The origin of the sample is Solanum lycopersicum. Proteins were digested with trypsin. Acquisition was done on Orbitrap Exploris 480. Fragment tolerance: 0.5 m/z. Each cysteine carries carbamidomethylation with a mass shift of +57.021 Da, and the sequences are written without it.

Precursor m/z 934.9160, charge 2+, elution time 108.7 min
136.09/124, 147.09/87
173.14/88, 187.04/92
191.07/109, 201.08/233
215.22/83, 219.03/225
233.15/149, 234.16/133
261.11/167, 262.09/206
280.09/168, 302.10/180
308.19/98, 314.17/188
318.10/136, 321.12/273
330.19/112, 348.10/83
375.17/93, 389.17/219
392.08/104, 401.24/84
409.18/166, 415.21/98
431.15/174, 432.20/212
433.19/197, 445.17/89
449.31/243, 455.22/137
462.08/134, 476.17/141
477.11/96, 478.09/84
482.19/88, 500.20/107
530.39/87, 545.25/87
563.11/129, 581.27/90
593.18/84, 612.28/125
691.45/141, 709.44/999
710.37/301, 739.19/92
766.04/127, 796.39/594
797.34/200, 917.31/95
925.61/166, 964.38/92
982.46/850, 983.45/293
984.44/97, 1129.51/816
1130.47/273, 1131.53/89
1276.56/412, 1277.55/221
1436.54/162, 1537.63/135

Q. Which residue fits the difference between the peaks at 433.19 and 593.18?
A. The residue matching the gap of 159.99 is cysteine (C) with carbamidomethylation, residue mass 160.03.

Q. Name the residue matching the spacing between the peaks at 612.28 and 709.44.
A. The match is proline (P): gap 97.16, residue mass 97.05.

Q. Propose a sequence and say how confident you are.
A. MSITCFFGESPYQSSK, probability 99%

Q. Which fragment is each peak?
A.
Imm-Y: 136.09
y1: 147.09
a2: 191.07
b2-H2O: 201.08
b2: 219.03
y2: 234.16
b3-H2O: 314.17
y3: 321.12
b4-H2O: 415.21
y4-NH3: 432.20
b4: 433.19
y4: 449.31
b5: 593.18
y5: 612.28
y6: 709.44
y6 isotope: 710.37
y7: 796.39
y7 isotope: 797.34
y9: 982.46
y9 isotope: 983.45
y10: 1129.51
y10 isotope: 1130.47
y11: 1276.56
y11 isotope: 1277.55
y12: 1436.54
y13: 1537.63